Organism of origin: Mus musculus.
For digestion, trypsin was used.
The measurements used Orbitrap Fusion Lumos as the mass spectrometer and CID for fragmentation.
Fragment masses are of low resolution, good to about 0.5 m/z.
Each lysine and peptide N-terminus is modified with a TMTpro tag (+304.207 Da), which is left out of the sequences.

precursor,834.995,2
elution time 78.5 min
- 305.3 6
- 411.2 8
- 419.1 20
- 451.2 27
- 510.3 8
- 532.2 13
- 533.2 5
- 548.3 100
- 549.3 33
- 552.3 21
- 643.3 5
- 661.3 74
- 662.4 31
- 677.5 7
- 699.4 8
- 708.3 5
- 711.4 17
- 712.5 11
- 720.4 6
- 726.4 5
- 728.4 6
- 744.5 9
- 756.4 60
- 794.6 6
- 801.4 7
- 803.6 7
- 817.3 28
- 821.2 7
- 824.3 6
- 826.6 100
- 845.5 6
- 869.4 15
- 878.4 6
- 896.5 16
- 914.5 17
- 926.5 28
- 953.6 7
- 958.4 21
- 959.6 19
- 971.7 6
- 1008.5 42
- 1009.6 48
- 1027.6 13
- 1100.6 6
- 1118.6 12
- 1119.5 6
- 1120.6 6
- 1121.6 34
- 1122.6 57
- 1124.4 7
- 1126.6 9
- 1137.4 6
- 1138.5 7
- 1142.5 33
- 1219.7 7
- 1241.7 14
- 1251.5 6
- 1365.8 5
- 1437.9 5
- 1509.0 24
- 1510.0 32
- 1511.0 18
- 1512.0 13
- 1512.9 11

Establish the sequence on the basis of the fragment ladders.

The neutral mass is 1667.975 Da for the 2+ precursor at m/z 834.995.

y-ion ladder, read starting at the C-terminus, from H2O plus a proton (19.018):
y1 451.2: +432.2 = K(+304.21)
y2 548.3: +97.1 = P
y3 711.4: +163.1 = Y
y? 1008.5: +297.1 = a gap (residues unknown)
Gap from the last y ion to MH+: 660.5 = a gap (residues unknown)

The b series goes from the N-terminus, and its starting value is a proton (1.007):
b1 419.1: +418.1 = N with the terminal +304.21
b2 532.2: +113.1 = L/I
b3 661.3: +129.1 = E
b5 845.5: +184.2 = tentatively A + L/I, or P + S, order unknown
b6 958.4: +112.9 = L/I
b7 1121.6: +163.2 = Y
How far from the last b ion to MH+ minus water? 529.4 = tentatively K(+304.21) + P, order unknown

Putting the steps together: NLE(184.2 Da)LYPK. This is not a full sequence. Mass does not tell L from I, so L stands for either.

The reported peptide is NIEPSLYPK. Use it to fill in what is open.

PS weighs 184.085, for the gap of 184.2.
Total: 1667.974 Da calculated, 1667.975 Da from the precursor.

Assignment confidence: confident, 99%
Ion assignments:
b1+: 419.1
y1+: 451.2
b2+: 532.2
b2+ iso1: 533.2
y2+: 548.3
y2+ iso1: 549.3
b3-H2O+: 643.3
b3+: 661.3
b3+ iso1: 662.4
y3+: 711.4
b5+: 845.5
b6+: 958.4
y6+: 1008.5
b7+: 1121.6